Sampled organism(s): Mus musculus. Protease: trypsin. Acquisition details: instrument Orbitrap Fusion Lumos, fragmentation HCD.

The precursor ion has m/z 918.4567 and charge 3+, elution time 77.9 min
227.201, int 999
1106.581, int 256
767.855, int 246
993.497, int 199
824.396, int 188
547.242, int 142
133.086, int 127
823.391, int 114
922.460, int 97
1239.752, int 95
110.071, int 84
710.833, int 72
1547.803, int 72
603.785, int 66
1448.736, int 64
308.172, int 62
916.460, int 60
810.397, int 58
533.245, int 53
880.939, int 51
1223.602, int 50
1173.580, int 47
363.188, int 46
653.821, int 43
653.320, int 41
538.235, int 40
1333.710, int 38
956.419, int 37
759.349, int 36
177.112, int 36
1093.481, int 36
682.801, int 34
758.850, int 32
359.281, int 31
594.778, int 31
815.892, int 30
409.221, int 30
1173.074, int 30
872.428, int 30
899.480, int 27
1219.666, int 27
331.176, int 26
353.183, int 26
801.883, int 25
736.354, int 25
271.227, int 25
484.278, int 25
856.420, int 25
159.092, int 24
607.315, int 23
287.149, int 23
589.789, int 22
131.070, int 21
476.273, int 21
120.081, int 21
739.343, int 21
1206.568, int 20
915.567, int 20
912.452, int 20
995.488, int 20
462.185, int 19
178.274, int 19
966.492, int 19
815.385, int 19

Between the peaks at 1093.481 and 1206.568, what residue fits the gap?
With a residue mass of 113.084, leucine or isoleucine (L/I) matches the gap of 113.087.

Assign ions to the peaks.
y3 +SEK (363.19), y4 +L (476.27), y5 +M (607.32), y6 +E (736.35), y7 +S (823.39), y8 +V (922.46), y9 +A (993.50), y10 +L (1106.58), y11 +I (1219.67), y12 +N (1333.71), y13 +D (1448.74), y14 +V (1547.80), y16²⁺ +HI (899.48), y21²⁺ (1173.07), y22²⁺ +T (1223.60), b3 +IGH (308.17), b4 +T (409.22), b9 (956.42), b10 +H (1093.48), b10²⁺ (547.24), b11 +I (1206.57), b11²⁺ (603.79), b12²⁺ +V (653.32), b13²⁺ +D (710.83), b14²⁺ +N (767.86), b15²⁺ +I (824.40), b16²⁺ +L (880.94), b17²⁺ +A (916.46), b10-H2O²⁺ (538.24), b11-H2O²⁺ (594.78), b14-H2O²⁺ (758.85), b14-NH3²⁺ (759.35), b15-H2O²⁺ (815.39), b16-NH3²⁺ (872.43), precursor-H2O³⁺ (912.45), immonium H (110.07), b12²⁺ isotope (653.82), b15-H2O²⁺ isotope (815.89), y21²⁺ isotope (1173.58)

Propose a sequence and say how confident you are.
IGHTGMETEHIVDNILAVSEMLSEK (0.99)

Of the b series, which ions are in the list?
b3, b4, b9, b10, b11, b12, b13, b14, b15, b16 and b17.

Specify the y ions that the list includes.
y3, y4, y5, y6, y7, y8, y9, y10, y11, y12, y13, y14, y16, y21 and y22.

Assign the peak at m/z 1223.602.
m/z 1223.602 is labelled y22²⁺, which refers to the last 22 residues (TGMETEHIVDNILAVSEMLSEK), charge 2+.